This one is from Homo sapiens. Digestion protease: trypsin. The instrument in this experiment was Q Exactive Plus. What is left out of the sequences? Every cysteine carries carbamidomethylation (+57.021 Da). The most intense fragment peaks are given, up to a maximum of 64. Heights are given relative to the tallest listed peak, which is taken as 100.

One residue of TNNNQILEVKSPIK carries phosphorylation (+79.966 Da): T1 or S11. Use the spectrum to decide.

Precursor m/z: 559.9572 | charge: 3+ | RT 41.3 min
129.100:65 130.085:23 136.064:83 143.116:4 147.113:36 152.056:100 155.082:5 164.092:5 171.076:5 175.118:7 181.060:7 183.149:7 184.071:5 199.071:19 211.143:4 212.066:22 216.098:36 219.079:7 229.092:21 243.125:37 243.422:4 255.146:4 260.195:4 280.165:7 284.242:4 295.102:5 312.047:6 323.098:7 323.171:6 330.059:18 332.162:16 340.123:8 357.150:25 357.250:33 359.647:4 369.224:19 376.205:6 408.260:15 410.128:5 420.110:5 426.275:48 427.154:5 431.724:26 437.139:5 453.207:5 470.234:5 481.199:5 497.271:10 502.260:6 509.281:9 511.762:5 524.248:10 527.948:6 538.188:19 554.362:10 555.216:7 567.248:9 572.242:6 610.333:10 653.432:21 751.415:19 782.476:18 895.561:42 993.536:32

A fit to b2 at 216.098, y6 at 751.415 and y8 at 993.536 is obtained with S11 and not with T1. The modified site is S11, giving TNNNQILEVKS(+79.97)PIK.

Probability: 99%
Labelled peaks: 130.09: y1-NH3, 147.11: y1, 199.07: b2-NH3, 216.10: b2, 260.20: y2, 357.15: int(NNQ), 357.25: y3, 376.21: y6^2+, 426.28: y4-H3PO4, 427.15: b4-NH3, 431.72: y7-H2O^2+, 470.23: int(NNQI), 497.27: y8^2+, 524.25: y4, 554.36: y5-H3PO4, 555.22: b5-NH3, 572.24: b5, 653.43: y6-H3PO4, 751.42: y6, 782.48: y7-H3PO4, 895.56: y8-H3PO4, 993.54: y8